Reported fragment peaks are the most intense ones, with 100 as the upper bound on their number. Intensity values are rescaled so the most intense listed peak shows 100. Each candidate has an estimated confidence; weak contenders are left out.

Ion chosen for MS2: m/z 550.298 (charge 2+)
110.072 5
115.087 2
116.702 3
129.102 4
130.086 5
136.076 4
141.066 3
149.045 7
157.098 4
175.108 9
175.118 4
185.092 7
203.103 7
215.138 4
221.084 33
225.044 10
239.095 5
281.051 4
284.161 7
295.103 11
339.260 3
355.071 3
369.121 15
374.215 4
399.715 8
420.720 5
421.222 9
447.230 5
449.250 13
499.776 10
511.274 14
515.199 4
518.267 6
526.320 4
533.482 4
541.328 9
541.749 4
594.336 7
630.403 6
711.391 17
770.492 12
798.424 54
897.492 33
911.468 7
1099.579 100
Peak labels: 175.118 y1; 374.215 y3; 511.274 y4; 711.391 y6; 798.424 y7; 399.715 y7++; 897.492 y8; 449.250 y8++; 499.776 y9++; 203.103 b2; 185.092 b2-H2O; 284.161 b3-H2O; 175.108 a2; 110.072 immonium H
Sequence: TTVSSLHQAR (confidence 99%)
Intensity explained: 39%; Cleavages seen: 7 of 9; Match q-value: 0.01; From protein: Actin-binding protein IPP (IPP, Q9Y573); Residues whose order the peaks leave open: S5-L6, Q8-A9

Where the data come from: Sample from Homo sapiens. Conditions of this sample: material: primary tumor tissue (colon); clinical group: colorectal adenocarcinoma; extract: HLA class I peptides (W6/32 immunoprecipitation). Protease treatment was omitted before the peptides were measured. Run on Orbitrap Ascend.